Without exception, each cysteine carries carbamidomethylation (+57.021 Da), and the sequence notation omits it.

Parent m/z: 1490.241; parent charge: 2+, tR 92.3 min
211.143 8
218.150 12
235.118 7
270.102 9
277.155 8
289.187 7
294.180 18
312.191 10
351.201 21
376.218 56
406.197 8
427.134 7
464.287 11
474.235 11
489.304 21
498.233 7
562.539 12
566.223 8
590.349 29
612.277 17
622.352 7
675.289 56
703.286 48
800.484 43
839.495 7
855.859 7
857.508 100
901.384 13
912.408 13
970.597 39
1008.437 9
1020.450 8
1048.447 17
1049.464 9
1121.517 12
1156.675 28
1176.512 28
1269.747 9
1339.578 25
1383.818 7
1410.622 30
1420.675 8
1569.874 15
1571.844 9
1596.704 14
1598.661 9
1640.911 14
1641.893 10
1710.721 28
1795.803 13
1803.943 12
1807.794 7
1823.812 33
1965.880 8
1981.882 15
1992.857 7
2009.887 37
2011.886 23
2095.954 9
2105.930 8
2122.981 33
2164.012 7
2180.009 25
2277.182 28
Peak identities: 211.143 [internal-PL], 218.150 [y2], 235.118 [internal-HP], 277.155 [b2], 289.187 [y3], 294.180 [internal-PLT-H2O], 312.191 [internal-PLT], 376.218 [y4], 406.197 [b3], 474.235 [internal-PTFQ], 489.304 [y5], 566.223 [b4], 590.349 [y6], 675.289 [a5], 703.286 [b5], 800.484 [y8], 839.495 [y9-H2O], 855.859 [b14(2+)], 857.508 [y9], 901.384 [b7], 912.408 [b15(2+)], 970.597 [y10], 1048.447 [b8], 1156.675 [y11], 1176.512 [b9], 1269.747 [y12], 1339.578 [b10], 1383.818 [y13], 1410.622 [b11], 1569.874 [y15], 1596.704 [b13], 1640.911 [y16], 1710.721 [b14], 1795.803 [a15], 1803.943 [y17], 1823.812 [b15], 1981.882 [a16], 1992.857 [b16-NH3], 2009.887 [b16], 2105.930 [b17-NH3], 2122.981 [b17], 2180.009 [b18], 2277.182 [y21]
First choice: LYECHPTFQYAGENLWLGPLTISAAK
ID confidence: 99%
PTMs: only the fixed ones | Cleavages seen: 20 of 25 | Residues whose order the peaks leave open: L1-Y2, P6-T7, G12-E13, P19-L20, A25-K26

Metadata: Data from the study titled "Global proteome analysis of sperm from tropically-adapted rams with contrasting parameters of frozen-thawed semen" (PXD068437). Taxon: Ovis aries. Label-free shotgun proteomics of sperm from tropically adapted hair rams classified as high or low semen freezability based on the loss of post-thaw motility. Each ram contributed two pooled sperm samples, from odd- and even-numbered collection days, each run in technical duplicate. The aim was to find proteins linked to sperm cryotolerance. enzyme=trypsin. Spectra from Q Exactive Plus.